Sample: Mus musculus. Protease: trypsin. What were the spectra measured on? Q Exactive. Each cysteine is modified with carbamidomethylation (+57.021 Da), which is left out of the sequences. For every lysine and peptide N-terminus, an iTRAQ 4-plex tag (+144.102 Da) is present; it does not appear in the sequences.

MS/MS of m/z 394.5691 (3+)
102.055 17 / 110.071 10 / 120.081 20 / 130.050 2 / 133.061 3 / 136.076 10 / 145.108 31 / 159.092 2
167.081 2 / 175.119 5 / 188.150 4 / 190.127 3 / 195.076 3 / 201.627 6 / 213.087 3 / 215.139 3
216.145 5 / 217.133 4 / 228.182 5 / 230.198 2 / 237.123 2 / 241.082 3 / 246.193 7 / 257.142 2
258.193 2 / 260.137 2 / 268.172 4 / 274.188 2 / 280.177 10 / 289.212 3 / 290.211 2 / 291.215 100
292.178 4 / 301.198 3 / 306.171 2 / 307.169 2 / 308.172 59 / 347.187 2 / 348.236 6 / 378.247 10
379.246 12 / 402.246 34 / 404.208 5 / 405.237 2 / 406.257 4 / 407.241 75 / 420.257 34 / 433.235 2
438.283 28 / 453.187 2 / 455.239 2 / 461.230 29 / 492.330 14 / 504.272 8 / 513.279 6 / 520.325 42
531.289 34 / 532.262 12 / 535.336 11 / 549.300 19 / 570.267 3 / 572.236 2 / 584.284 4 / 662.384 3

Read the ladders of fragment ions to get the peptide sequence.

The precursor, m/z 394.5691 with charge state 3+, has neutral mass 1180.685 Da.

The y series is read from the C-terminus and starts from water plus a proton (19.018):
y1 291.215: +272.197 = K(+144.10)
y2 420.257: +129.042 = E
y3 549.300: +129.043 = E
y4 662.384: +113.084 = L/I
Difference between MH+ and the last y ion: 519.31 = an open gap

b-ion ladder, read starting at the N-terminus, from a single proton (1.007):
b1 308.172: +307.165 = Y with the terminal +144.10
b2 407.241: +99.069 = V
b3 520.325: +113.084 = L/I

Matched peptide: YVLLEEK. Calculated mass: 1180.695 Da. Caveat: nothing in these steps tells L from I.

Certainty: 90%
Peak identities:
E immonium 102.055
Y immonium 136.076
intact tag 145.108
y2-H2O^2 201.627
y1-NH3 274.188
a1 280.177
y1 291.215
b1 308.172
a2 379.246
y2-H2O 402.246
b2 407.241
y2 420.257
a3 492.330
b3 520.325
y3-H2O 531.289
y3 549.300
y4 662.384